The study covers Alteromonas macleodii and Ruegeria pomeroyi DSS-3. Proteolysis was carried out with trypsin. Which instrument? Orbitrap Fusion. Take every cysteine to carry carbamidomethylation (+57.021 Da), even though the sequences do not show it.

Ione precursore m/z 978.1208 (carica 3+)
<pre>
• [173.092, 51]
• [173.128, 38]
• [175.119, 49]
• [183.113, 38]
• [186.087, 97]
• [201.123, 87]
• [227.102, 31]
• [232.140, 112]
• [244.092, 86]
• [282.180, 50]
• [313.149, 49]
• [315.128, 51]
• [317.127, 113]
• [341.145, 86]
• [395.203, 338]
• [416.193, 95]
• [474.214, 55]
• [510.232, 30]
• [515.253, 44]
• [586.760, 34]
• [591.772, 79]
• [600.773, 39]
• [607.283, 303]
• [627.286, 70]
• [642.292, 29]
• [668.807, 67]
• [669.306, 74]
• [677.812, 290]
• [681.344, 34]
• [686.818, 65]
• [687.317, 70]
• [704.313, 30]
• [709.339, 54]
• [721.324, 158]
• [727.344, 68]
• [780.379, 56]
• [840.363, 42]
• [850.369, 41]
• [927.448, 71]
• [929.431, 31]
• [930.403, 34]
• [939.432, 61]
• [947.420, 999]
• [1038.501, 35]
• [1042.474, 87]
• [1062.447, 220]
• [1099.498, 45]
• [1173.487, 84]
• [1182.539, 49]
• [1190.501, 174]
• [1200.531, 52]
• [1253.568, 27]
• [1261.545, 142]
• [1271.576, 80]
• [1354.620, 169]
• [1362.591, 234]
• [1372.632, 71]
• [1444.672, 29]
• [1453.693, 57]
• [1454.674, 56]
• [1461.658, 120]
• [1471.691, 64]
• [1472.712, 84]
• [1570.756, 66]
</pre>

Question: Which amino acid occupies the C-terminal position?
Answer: Arginine (R)

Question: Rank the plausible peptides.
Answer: ANMVVGHAFDGTATVVTAQDPENPDYGR [99%]

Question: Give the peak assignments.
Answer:
173.092	TA internal
173.128	TV-CO internal
175.119	y1
183.113	TV-H2O internal
186.087	b2
201.123	TV internal
227.102	PE internal
232.140	y2
244.092	QD internal
315.128	AQD internal
317.127	b3
341.145	QDP internal
395.203	y3
416.193	b4
474.214	y8++
510.232	y4
591.772	b12-H2O++
600.773	b12++
607.283	y5
627.286	b13-H2O++
677.812	b14-H2O++
681.344	a7
686.818	b14++
687.317	b14++ 13C
709.339	b7
721.324	y6
727.344	b15-H2O++
780.379	b8
850.369	y7
927.448	b9
930.403	y8-NH3
947.420	y8
1042.474	b10
1062.447	y9
1099.498	b11
1173.487	y10-NH3
1182.539	b12-H2O
1190.501	y10
1200.531	b12
1253.568	b13-H2O
1261.545	y11
1271.576	b13
1354.620	b14-H2O
1362.591	y12
1372.632	b14
1453.693	b15-H2O
1454.674	b15-NH3
1461.658	y13
1471.691	b15
1570.756	b16

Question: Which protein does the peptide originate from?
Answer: Outer membrane lipoprotein carrier protein LolA, putative (SPO3415, Q5LMZ7, Ruegeria pomeroyi), residues 117 to 144.